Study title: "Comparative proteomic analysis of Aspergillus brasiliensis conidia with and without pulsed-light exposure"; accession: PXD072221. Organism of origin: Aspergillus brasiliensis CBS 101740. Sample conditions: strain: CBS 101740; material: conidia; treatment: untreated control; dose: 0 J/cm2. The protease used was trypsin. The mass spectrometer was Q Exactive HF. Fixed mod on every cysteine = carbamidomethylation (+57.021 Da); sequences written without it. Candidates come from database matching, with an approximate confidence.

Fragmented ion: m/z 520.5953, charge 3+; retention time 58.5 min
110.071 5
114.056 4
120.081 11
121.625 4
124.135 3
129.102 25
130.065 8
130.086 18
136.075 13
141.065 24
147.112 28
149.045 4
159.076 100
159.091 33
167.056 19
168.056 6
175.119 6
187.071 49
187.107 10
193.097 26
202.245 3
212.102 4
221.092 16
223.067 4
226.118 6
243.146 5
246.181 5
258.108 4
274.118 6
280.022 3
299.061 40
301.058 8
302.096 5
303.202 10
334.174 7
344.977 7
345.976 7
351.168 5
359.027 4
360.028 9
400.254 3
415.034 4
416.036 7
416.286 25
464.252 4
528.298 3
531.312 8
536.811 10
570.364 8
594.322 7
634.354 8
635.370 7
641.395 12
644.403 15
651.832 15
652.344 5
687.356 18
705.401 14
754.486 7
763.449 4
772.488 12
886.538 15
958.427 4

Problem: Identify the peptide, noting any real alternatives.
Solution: DAADDWNKLDLGVK
Confidence in the match: 99%

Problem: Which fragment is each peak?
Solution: 129.102: y1-18, 130.086: y1-17, 147.112: y1, 159.076: a2, 159.091: W immonium, 187.071: b2, 243.146: int. NK, 246.181: y2, 258.108: b3, 302.096: int. ADD, 303.202: y3, 416.286: y4, 528.298: y9-17^2+, 531.312: y5, 536.811: y9^2+, 594.322: y10^2+, 644.403: y6, 651.832: y11^2+, 687.356: y12^2+, 754.486: y7-18, 772.488: y7, 886.538: y8

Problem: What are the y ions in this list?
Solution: y1, y2, y3, y4, y5, y6, y7, y8, y9, y10, y11 and y12.